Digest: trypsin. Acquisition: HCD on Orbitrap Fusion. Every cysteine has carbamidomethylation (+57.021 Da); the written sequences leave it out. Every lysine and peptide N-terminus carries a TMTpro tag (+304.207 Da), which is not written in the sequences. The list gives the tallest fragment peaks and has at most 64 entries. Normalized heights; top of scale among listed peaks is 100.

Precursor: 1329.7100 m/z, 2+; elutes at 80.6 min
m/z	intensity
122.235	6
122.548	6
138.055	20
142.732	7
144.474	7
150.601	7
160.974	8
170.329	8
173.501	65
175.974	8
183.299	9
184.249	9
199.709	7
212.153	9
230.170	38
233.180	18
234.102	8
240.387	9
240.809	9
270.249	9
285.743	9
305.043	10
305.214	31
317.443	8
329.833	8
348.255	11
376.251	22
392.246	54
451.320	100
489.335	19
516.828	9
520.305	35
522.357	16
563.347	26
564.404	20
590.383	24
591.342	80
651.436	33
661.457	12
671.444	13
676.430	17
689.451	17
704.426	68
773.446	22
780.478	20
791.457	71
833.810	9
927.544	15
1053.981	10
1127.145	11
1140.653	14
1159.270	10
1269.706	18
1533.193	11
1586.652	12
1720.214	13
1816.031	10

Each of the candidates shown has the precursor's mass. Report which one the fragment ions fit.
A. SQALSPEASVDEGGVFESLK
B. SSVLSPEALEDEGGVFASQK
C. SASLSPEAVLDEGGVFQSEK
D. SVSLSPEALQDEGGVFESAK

A
Matches among the b and y ions: 12 for A, 2 for B, 2 for C and 3 for D.

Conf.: 0.99
Matched peaks: 451.320 -> y1 | 564.404 -> y2 | 651.436 -> y3 | 780.478 -> y4 | 927.544 -> y5 | 1140.653 -> y8 | 1269.706 -> y9 | 392.246 -> b1 | 520.305 -> b2 | 591.342 -> b3 | 704.426 -> b4 | 791.457 -> b5 | 773.446 -> b5-H2O | 563.347 -> a3 | 676.430 -> a4 | 305.214 -> intact tag